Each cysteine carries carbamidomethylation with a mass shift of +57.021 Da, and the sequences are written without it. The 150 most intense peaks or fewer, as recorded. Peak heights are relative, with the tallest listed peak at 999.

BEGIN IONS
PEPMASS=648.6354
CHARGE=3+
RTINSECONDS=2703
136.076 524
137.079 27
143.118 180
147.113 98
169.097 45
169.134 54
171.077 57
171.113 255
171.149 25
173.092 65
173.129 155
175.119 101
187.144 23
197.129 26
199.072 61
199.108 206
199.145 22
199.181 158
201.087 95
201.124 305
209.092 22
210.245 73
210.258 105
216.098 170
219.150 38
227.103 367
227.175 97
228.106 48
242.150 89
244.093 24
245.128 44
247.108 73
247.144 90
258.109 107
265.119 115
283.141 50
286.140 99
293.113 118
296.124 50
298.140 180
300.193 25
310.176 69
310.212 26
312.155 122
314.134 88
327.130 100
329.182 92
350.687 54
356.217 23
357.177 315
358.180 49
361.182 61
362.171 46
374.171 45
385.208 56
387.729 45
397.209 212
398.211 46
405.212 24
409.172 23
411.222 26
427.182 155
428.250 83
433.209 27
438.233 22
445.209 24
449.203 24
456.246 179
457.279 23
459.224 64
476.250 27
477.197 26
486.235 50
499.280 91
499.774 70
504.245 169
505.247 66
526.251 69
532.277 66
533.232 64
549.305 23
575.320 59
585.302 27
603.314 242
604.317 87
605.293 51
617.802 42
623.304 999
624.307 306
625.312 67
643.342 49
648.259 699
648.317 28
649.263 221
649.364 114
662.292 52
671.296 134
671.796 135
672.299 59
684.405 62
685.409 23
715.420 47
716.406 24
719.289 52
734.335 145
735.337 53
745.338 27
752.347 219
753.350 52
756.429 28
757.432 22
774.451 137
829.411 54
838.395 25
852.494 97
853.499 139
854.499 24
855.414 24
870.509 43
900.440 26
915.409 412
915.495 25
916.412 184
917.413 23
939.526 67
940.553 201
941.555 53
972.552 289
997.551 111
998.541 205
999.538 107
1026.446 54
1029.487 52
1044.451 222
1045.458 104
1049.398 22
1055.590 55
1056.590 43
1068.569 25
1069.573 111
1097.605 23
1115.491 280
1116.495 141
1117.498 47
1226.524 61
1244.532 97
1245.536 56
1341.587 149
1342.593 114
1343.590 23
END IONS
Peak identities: immonium Y = 136.076; immonium Y 13C = 137.079; a2 = 143.118; y1 = 147.113; b2 = 171.113; internal EA-CO = 173.092; y3 2+ = 199.108; internal EA = 201.087; internal PE-H2O = 209.092; internal VF-CO = 219.150; internal PE = 227.103; internal PE 13C = 228.106; b3 = 242.150; internal FP = 245.128; internal VF = 247.144; internal AAD = 258.109; internal EY-CO = 265.119; internal ADV = 286.140; internal EY = 293.113; internal PES-H2O = 296.124; internal PEA = 298.140; y2 = 310.176; y5 2+ = 312.155; internal PES = 314.134; a4 = 329.182; b4 = 357.177; b4 13C = 358.180; internal DVF = 362.171; internal FPE = 374.171; y3 = 397.209; y3 13C = 398.211; internal PEAE = 427.182; a5 = 428.250; internal ADVF = 433.209; b5-H2O = 438.233; internal FPEA = 445.209; y7-H2O 2+ = 449.203; b5 = 456.246; internal DVFP = 459.224; internal PESY = 477.197; y4 = 526.251; a6 = 575.320; b6-H2O = 585.302; b6 = 603.314; b6 13C = 604.317; y5-H2O = 605.293; y5 = 623.304; y5 13C = 624.307; y5 13C2 = 625.312; y11-H2O 2+ = 662.292; y11 2+ = 671.296; y11 2+ 13C = 671.796; y11 2+ 13C2 = 672.299; internal PEAEYE = 719.289; y6-H2O = 734.335; y6-H2O 13C = 735.337; y6 = 752.347; y6 13C = 753.350; b8 = 829.411; b9 = 900.440; y7 = 915.409; y7 13C = 916.412; y7 13C2 = 917.413; y8-H2O = 1026.446; b10 = 1029.487; y8 = 1044.451; y8 13C = 1045.458; y9 = 1115.491; y9 13C = 1116.495; y9 13C2 = 1117.498; y10-H2O = 1226.524; y10 = 1244.532; y10 13C = 1245.536; y11 = 1341.587; y11 13C = 1342.593; y11 13C2 = 1343.590
Interpretation: VAADVFPEAEYEPESYK (prob. 99%)
Bond coverage: 15 of 16 | Protein match: Trigger factor (tig, Q55511) | Protein positions: 114-130 | Protein's organism: Synechocystis sp.

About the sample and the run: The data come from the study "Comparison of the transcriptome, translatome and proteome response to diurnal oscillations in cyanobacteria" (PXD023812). Biological source: Synechocystis sp. PCC 6803 substr. GT-I. Cleavage enzyme: trypsin. Acquisition details: instrument Q Exactive HF, fragmentation HCD.